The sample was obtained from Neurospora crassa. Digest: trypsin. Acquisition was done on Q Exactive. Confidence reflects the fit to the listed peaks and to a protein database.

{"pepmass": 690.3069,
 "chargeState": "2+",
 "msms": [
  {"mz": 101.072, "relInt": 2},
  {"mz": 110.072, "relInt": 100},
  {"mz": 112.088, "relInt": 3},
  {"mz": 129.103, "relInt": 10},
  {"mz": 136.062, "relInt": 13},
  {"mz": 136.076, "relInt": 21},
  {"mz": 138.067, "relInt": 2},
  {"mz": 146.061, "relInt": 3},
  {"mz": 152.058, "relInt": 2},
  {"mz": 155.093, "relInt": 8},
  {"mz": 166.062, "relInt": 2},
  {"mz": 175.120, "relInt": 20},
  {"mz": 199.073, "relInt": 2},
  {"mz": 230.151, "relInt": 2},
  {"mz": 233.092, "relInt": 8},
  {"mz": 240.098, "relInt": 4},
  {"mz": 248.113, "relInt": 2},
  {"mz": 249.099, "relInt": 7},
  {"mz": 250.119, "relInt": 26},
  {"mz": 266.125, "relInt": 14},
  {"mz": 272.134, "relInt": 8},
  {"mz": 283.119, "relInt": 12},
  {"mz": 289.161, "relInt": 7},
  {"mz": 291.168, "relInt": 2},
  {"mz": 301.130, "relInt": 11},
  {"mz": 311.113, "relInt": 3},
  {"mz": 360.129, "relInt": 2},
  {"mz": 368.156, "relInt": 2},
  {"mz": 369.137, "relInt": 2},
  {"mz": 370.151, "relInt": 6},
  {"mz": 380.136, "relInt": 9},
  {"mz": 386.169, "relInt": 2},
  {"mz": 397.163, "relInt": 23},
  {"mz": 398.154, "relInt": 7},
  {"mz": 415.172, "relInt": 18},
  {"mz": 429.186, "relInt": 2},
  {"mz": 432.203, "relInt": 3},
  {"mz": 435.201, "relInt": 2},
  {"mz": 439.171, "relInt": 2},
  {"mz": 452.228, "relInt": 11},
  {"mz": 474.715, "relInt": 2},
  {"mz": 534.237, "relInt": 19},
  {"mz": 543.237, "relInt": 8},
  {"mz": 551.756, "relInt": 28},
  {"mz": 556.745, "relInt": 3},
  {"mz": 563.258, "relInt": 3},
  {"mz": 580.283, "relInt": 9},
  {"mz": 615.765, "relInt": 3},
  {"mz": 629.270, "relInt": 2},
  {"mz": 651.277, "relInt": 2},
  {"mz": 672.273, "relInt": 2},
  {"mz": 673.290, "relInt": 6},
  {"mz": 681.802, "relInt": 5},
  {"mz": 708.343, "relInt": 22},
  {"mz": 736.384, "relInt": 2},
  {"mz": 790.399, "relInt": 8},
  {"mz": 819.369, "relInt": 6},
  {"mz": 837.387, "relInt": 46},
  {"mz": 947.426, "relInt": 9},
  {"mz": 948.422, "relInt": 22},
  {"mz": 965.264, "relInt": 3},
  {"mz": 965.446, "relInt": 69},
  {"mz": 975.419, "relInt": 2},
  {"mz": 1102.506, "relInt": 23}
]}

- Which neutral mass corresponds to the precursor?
  It is 1378.599 Da, since (m/z − 1.00728) × 2 gives that value.

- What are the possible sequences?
  * NYHQEQQYNR | 0.99

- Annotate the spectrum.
  101.072: imm. Q | 110.072: imm. H | 112.088: imm. R-NH3 | 136.076: imm. Y | 175.120: y1 | 250.119: a2 | 266.125: int. HQ | 272.134: y2-NH3 | 289.161: y2 | 301.130: int. YH | 368.156: int. QEQ-H2O | 386.169: int. QEQ | 397.163: b3-H2O | 415.172: b3 | 429.186: int. YHQ | 435.201: y3-NH3 | 452.228: y3 | 474.715: y7-NH3++ | 543.237: b4 | 551.756: y8++ | 563.258: y4-NH3 | 580.283: y4 | 672.273: b5 | 681.802: prec-NH3++ | 708.343: y5 | 819.369: y6-H2O | 837.387: y6 | 947.426: y7-H2O | 948.422: y7-NH3 | 965.446: y7 | 1102.506: y8